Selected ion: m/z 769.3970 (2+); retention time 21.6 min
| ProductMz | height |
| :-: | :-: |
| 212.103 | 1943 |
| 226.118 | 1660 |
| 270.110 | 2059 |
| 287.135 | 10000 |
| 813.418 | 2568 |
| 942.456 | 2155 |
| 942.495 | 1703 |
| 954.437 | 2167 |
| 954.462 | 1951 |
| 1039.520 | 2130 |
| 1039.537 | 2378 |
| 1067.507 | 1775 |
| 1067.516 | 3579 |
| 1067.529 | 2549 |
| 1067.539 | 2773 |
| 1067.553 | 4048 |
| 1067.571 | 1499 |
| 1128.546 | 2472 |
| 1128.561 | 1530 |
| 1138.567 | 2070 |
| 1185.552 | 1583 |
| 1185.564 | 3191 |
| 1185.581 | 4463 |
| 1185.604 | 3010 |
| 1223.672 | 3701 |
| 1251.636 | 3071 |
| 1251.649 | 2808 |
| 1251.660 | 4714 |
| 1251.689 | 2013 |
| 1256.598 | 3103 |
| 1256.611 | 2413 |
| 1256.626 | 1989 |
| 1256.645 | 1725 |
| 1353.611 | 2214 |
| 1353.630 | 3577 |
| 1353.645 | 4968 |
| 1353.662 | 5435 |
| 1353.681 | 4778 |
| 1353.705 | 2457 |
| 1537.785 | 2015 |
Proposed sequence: ALPAGWEQRELPNG 99%
PTMs: none
Monoisotopic mass: 1536.7685 Da
Mass error: +7.1 ppm
Share of listed intensity explained: 34%
Bonds covered: 8 of 13
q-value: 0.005
Residues the ladder does not order: A1-L2, Q8-E10, P12-G14
Peak labels: 287.135 y3; 813.418 y7; 942.456 y8; 1128.546 y9; 1185.564 y10; 1256.598 y11; 1353.662 y12; 1138.567 b10; 1251.649 b11; 270.110 y3-NH3; 1537.785 prec; 226.118 internal PAG

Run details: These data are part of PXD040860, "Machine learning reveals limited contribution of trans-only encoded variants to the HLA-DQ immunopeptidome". Sample origin: Homo sapiens. Sample conditions: run type: fraction series; strain: IHW09100; material: HLA-homozygous B lymphoblastoid cells; medium: RPMI with 15% fetal bovine serum and sodium pyruvate; extract: HLA-DQ-bound peptides (SPVL3 antibody affinity eluate); fraction: RP-HPLC fraction 20. The analysis was done without digesting the sample with a protease. The mass spectrometer used for acquisition was TripleTOF 5600.